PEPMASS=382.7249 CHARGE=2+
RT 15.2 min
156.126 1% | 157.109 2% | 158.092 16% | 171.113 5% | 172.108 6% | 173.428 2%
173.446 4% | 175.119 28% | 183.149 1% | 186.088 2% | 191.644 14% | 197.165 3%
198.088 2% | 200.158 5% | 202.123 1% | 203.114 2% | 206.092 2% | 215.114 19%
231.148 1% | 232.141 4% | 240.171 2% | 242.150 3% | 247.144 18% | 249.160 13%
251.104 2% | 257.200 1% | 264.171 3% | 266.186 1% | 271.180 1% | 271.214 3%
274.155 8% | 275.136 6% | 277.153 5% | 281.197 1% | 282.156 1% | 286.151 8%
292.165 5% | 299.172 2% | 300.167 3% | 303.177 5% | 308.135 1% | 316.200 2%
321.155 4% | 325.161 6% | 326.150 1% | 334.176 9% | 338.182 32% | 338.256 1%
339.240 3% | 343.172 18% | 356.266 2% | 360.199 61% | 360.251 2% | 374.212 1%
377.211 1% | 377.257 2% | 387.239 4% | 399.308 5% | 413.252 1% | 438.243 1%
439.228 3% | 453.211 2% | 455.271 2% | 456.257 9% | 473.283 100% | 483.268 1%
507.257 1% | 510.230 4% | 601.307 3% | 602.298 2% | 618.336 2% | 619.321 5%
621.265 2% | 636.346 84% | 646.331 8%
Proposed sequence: KYIGAGR
Assignment confidence: almost certain, 99%
Alternatives: none
Modifications: none | Theoretical neutral mass: 763.4341 Da | Error: +1.5 ppm | Cleavages seen: 6 of 6 | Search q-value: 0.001 | Organism: Clostridioides difficile | Precursor neutral mass: 763.435 Da
Marked peaks:
473.28  y5
636.35  y6
360.20  y4
175.12  y1
215.11  y2-NH3
343.17  y4-NH3
158.09  y1-NH3
249.16  internal YI-CO
456.26  y5-NH3
334.18  internal YIG
286.15  y3-NH3
274.16  b2-H2O
275.14  b2-NH3
619.32  y6-NH3
303.18  y3
171.11  internal IG
292.17  b2
277.15  internal YI
387.24  b3-H2O
232.14  y2
242.15  internal IGA
264.17  a2
299.17  internal IGAG
157.11  y1-H2O
186.09  internal GAG
377.26  a3
374.21  p-NH3++

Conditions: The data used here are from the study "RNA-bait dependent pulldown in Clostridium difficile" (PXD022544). This one is from Clostridioides difficile 630. RNA-binding proteins of Clostridium difficile strain 630 were captured from cell lysate with biotinylated bait RNAs on streptavidin beads and identified by mass spectrometry. Conditions of this sample: strain: 630; material: cell lysate; extract: RNA-bait pull-down eluate (streptavidin beads). Digestion enzyme: trypsin. Recorded with HCD fragmentation (instrument: Orbitrap Fusion).